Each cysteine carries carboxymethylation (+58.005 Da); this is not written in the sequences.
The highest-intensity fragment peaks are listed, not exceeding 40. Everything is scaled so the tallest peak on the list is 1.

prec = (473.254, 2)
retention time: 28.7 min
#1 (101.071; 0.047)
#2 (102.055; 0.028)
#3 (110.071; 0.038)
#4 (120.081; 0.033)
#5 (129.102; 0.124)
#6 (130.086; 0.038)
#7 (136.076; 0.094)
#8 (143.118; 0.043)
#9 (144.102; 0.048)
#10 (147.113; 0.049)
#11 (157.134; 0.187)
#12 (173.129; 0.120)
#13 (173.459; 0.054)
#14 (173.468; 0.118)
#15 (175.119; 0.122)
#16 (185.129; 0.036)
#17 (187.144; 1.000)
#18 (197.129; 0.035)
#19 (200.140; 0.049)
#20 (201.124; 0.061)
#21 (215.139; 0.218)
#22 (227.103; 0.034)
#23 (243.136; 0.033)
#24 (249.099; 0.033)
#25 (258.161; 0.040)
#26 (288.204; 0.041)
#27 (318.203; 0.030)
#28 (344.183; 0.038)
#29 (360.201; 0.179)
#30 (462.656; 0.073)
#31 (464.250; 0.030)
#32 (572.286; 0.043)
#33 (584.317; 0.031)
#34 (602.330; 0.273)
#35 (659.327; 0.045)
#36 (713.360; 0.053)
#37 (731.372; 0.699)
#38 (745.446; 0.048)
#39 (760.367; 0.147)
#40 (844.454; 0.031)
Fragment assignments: 101.071 imm. Q; 102.055 imm. E; 175.119 y1; 187.144 a2; 197.129 b2-H2O; 215.139 b2; 243.136 int(LE); 344.183 b3; 360.201 y3; 464.250 parent-H2O²⁺; 584.317 y5-H2O; 602.330 y5; 713.360 y6-H2O; 731.372 y6; 844.454 y7
Candidate: TLEELGQR (confidence 99%)
Modifications: none
Chemical formula: C39H68N12O15
Share of listed intensity explained: 63%
Bond coverage: 5 of 7
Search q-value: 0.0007
Protein match: Mucin 5B, oligomeric mucus/gel-forming (MUC5B, A0A8W4FBP7)
Protein's organism: Sus scrofa
Measured neutral mass: 944.493 Da
Stretches of unproven order: E4-L5, G6-Q7

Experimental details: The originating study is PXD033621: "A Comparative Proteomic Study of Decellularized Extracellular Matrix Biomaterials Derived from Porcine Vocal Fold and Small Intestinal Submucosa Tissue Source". The sample under study is from Sus scrofa. Sample conditions: material: vocal fold; treatment: decellularized. Digestion of the proteins employed trypsin. MS used: Orbitrap Fusion.